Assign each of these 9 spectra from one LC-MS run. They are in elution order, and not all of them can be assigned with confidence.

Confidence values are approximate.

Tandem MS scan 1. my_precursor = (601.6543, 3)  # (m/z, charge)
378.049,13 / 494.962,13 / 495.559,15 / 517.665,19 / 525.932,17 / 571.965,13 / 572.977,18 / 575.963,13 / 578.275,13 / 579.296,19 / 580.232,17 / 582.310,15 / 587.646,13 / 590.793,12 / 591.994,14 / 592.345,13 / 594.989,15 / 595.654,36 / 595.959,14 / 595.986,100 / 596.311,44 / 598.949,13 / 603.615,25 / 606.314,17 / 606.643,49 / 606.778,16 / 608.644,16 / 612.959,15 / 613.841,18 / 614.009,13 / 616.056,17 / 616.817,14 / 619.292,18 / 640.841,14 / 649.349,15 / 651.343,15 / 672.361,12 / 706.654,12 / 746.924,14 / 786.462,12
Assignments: [(651.343, "y10^2+"), (786.462, "b7"), (595.654, "precursor-18^3+"), (595.986, "precursor-17^3+")]
Potential peptides:
  TNTKGKRRGTRYMFS	tentative

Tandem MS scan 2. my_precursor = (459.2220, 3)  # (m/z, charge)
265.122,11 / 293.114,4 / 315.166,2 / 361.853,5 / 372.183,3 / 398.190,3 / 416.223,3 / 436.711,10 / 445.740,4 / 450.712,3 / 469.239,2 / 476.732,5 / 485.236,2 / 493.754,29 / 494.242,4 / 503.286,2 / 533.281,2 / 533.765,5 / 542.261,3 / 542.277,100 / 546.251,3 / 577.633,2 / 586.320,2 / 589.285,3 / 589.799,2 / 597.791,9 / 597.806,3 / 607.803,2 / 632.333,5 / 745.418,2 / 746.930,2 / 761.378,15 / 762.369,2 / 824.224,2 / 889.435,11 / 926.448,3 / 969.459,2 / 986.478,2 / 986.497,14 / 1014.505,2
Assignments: [(503.286, "y4"), (632.333, "y5"), (761.378, "y6"), (889.435, "y7"), (986.497, "y8"), (493.754, "y8^2+"), (542.277, "y9^2+"), (361.853, "y9^3+"), (293.114, "b2"), (372.183, "y6-18^2+"), (436.711, "y7-17^2+"), (969.459, "y8-17"), (485.236, "y8-17^2+"), (533.765, "y9-17^2+"), (597.791, "y10-18^2+"), (265.122, "a2")]
Potential peptides:
  YEPPQEEKRAE	firm

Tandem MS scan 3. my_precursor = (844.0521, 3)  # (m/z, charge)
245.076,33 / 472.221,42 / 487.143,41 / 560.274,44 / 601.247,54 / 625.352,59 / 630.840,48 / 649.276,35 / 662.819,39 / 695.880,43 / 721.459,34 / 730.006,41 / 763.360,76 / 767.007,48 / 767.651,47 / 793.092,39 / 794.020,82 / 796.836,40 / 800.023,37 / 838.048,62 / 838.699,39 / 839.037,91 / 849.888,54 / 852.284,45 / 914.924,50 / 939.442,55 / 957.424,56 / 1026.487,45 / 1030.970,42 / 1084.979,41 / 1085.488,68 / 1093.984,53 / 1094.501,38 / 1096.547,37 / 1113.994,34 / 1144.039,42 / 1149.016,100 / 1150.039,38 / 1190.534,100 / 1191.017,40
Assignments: [(939.442, "y9"), (1026.487, "y10"), (763.360, "y14^2+"), (914.924, "y17^2+"), (1093.984, "y20^2+"), (245.076, "b2"), (601.247, "b5"), (1149.016, "b21^2+"), (1084.979, "y20-18^2+"), (1085.488, "y20-17^2+"), (1190.534, "b22-18^2+"), (1191.017, "b22-17^2+"), (838.048, "precursor-18^3+")]
Potential peptides:
  EDVQETDTSQKDQSPASHEIATN	good

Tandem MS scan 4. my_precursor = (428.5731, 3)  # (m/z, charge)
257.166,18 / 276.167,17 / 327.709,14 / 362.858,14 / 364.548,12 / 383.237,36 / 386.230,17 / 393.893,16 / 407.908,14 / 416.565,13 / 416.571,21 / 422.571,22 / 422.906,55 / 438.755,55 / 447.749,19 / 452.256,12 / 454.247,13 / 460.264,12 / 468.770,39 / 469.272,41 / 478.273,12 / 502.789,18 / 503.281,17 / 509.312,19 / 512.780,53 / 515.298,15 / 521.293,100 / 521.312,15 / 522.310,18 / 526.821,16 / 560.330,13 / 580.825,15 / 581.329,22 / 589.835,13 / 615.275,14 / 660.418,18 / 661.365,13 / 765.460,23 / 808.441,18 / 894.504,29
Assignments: [(509.312, "y4"), (765.460, "y6"), (383.237, "y6^2+"), (894.504, "y7"), (447.749, "y7^2+"), (521.293, "y8^2+"), (452.256, "b7^2+"), (589.835, "b9^2+"), (438.755, "y7-18^2+"), (512.780, "y8-17^2+"), (580.825, "b9-18^2+"), (581.329, "b9-17^2+"), (422.571, "precursor-18^3+"), (422.906, "precursor-17^3+")]
Potential peptides:
  ELFEKQKFKS	firm

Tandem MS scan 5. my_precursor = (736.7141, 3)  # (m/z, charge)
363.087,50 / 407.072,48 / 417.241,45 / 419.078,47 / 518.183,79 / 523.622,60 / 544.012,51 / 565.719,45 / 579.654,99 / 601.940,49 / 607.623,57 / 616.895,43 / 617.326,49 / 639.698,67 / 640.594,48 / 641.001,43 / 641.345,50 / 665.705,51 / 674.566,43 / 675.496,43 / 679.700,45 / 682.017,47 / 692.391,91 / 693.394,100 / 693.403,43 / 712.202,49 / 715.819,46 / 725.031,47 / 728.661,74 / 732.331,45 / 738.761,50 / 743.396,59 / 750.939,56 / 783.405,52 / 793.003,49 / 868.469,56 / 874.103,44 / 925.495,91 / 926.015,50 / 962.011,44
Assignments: [(692.391, "y13^2+"), (868.469, "y16^2+"), (925.495, "y18^2+"), (641.001, "y19^3+")]
Potential peptides:
  [Acetyl]-SASAGGSHQPSQSRAIPTRTVA	tentative

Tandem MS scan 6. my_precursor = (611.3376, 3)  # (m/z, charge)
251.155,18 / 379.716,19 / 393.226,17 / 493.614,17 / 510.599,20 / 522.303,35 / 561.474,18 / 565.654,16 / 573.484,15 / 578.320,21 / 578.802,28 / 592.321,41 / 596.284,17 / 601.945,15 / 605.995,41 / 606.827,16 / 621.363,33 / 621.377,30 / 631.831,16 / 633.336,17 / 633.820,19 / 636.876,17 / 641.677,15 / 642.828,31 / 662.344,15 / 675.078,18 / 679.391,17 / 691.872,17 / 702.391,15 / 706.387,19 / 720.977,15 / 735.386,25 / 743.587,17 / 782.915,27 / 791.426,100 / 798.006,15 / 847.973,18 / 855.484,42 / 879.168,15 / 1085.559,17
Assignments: [(522.303, "y4"), (621.377, "y5"), (379.716, "y6^2+"), (855.484, "y7"), (706.387, "y12^2+"), (791.426, "y14^2+"), (847.973, "y15^2+"), (565.654, "y15^3+"), (251.155, "b2"), (633.820, "y11-17^2+"), (782.915, "y14-17^2+")]
Potential peptides:
  HLLGKQADNPHVALYR	good

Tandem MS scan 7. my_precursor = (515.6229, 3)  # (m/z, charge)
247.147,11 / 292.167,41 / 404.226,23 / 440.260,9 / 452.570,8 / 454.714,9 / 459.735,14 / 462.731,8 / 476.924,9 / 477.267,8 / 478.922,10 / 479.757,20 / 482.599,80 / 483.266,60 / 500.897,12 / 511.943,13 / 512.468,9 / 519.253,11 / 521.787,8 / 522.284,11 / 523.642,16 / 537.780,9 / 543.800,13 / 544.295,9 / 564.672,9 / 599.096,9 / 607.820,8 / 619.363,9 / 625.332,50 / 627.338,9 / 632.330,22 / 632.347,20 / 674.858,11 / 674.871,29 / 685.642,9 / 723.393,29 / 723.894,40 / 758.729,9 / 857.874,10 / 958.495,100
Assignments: [(404.226, "y3"), (519.253, "y4"), (632.330, "y5"), (958.495, "y8"), (479.757, "y8^2+"), (543.800, "y9^2+"), (625.332, "y10^2+"), (674.858, "y11^2+"), (723.393, "y12^2+"), (482.599, "y12^3+"), (723.894, "y12^2+ isotope")]
Potential peptides:
  VPVYKPQTLDTQR	firm

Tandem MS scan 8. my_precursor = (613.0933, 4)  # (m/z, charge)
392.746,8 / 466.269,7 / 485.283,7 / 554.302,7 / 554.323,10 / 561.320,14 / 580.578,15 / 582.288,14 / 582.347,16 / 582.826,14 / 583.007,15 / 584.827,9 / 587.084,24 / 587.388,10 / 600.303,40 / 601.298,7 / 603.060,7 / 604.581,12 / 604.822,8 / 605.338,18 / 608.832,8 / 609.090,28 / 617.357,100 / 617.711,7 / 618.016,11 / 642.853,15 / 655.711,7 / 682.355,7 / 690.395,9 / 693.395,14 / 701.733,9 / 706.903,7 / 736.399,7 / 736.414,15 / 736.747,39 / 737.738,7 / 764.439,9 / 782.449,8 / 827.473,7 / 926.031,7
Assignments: [(682.355, "y5"), (642.853, "y10^2+"), (827.473, "y13^2+"), (617.357, "y15^3+"), (655.711, "y16^3+"), (693.395, "y17^3+"), (736.414, "y18^3+"), (600.303, "b5"), (690.395, "y11-18^2+"), (582.288, "b5-18"), (608.832, "precursor-17^4+"), (736.747, "y18^3+ isotope")]
Potential peptides:
  NKELDPVQKLFVDKIREYKS	good

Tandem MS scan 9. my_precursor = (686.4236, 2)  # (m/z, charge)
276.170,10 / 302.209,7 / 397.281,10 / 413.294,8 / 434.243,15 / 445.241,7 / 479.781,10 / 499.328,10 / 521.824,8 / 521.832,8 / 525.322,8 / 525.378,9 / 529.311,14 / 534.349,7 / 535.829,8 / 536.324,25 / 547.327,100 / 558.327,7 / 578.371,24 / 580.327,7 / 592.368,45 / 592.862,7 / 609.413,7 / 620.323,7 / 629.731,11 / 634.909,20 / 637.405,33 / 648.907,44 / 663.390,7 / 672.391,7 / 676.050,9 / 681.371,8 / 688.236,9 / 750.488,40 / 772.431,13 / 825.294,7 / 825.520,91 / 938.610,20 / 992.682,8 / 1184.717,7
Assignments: [(302.209, "y3"), (825.520, "y8"), (938.610, "y9"), (434.243, "b4"), (547.327, "b5"), (772.431, "b7"), (535.829, "b10^2+"), (592.368, "b11^2+"), (648.907, "b12^2+"), (397.281, "y4-18"), (529.311, "b5-18"), (276.170, "int. FK"), (637.405, "int. PQKGIL")]
Potential peptides:
  TGFKIPQKGILIG	firm

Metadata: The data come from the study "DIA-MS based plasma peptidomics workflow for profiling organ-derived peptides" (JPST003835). The sample under study is from Mus musculus. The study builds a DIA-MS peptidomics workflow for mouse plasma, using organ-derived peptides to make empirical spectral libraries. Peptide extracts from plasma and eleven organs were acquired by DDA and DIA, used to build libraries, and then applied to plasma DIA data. Sample details: material: liver; extract: endogenous peptide extract. Data were acquired on peptides that had not been treated with a protease. What were the spectra measured on? timsTOF HT.